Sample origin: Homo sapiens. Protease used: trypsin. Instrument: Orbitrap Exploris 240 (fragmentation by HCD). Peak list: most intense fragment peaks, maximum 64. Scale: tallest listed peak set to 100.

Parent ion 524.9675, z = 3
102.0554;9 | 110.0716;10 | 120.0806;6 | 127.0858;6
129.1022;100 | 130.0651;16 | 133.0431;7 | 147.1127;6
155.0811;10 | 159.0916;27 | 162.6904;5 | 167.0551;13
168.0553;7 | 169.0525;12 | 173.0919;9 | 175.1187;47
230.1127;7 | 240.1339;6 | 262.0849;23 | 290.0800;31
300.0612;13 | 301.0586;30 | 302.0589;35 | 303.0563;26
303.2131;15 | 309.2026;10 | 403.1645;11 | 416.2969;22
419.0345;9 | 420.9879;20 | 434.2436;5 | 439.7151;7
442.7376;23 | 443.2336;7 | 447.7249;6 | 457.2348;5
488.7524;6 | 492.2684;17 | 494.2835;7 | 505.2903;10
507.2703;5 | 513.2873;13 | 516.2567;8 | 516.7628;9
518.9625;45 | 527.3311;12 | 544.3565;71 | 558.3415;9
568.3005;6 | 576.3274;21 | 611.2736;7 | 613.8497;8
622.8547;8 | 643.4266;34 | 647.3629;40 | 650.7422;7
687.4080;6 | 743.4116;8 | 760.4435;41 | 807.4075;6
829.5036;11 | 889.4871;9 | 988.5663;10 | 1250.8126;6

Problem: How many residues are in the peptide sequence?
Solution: 13 residues long.

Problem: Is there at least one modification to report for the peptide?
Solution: No reportable modification.

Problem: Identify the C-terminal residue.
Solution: R (arginine).

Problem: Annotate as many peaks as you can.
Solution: a1 = 102.06, imm W = 159.09, a2 = 173.09, y1 = 175.12, y2 = 303.21, y3 = 416.30, p-H2O+++ = 518.96, y4-NH3 = 527.33, y4 = 544.36, y9++ = 558.34, y10-H2O++ = 613.85, y10++ = 622.85, y5 = 643.43, y6 = 829.50

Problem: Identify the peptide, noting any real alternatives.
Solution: EAKEKGTWVQLKR
Assignment confidence: 99%